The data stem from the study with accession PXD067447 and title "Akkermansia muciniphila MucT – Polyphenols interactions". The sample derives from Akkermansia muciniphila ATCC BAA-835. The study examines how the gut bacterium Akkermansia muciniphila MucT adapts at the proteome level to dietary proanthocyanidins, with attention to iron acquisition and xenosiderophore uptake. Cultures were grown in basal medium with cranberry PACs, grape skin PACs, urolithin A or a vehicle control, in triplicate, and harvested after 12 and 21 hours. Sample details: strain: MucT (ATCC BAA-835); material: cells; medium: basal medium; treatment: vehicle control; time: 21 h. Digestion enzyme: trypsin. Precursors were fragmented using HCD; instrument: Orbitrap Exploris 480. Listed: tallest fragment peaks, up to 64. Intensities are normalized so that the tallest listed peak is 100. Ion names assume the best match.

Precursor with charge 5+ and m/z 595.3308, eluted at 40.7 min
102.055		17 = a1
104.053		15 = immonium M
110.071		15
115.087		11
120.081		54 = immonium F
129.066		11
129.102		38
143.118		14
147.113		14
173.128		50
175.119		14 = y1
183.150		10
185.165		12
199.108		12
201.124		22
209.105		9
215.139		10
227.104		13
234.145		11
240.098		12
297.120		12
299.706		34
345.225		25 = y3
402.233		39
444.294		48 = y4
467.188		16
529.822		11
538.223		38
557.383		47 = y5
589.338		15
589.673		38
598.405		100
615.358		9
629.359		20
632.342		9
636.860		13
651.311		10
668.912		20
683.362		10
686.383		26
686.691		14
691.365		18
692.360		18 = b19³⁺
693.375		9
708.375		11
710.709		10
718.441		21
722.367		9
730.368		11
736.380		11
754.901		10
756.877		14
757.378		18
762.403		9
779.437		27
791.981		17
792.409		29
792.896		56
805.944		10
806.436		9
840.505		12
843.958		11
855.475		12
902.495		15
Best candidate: EGIAKMEQILGRKFGDTEAMPLLVAVR
Estimated confidence: 60%
Not ruled out: another sequence or form (40%)
Neutral mass: 2971.618 Da